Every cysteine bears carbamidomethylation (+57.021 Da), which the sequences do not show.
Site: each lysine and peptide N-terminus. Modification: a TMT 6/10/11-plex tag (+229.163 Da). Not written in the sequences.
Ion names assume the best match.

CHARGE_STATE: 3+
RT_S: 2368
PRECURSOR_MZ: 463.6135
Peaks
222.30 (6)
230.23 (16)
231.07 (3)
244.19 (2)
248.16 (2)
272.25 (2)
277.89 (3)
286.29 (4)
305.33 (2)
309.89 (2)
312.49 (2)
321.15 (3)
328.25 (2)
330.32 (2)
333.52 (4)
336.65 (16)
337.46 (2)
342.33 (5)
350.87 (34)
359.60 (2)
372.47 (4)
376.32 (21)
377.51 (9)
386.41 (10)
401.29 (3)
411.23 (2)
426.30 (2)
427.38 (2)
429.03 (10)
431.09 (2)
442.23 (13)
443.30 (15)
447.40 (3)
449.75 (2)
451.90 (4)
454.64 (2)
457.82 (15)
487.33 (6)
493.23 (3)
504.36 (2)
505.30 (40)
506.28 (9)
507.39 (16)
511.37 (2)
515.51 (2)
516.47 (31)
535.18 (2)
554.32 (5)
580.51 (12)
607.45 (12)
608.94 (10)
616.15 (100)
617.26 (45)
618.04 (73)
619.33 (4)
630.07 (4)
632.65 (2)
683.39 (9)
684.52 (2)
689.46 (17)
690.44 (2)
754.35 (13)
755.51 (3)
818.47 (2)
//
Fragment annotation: 376.32: y1, 505.30: y2, 689.46: y4, 818.47: y5, 443.30: b2, 222.30: b2++, 286.29: b3++, 350.87: b4++, 386.41: b5++, 507.39: b7++, 487.33: y2-H2O, 426.30: b2-NH3, 554.32: b3-NH3, 683.39: b4-NH3, 457.82: p-H2O+++, 506.28: y2 13C, 684.52: b4-NH3 13C, 690.44: y4 13C
Best hit: GRQEAIEK
Conf.: high, 99%
Monoisotopic mass: 1387.8189 Da; Matched intensity: 33%; Bonds covered: 6 of 7; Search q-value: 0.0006; From protein: Uncharacterized protein (PAPYR_6897, A0ABQ8UGV2); Position in protein: 1997-2004; Taxon: Paratrimastix pyriformis; Observed mass: 1387.819 Da; Stretches of unproven order: G1-R2

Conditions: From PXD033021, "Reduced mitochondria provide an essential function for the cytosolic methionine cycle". The sample under study is from Paratrimastix pyriformis. Recorded for this sample: material: cells; tmt channels: differential centrifugation subcellular fractions (LOPIT). Protein digestion was performed with trypsin. Run on Orbitrap Fusion, fragmented with CID. Low-resolution MS/MS; allow 0.5 m/z on fragment masses.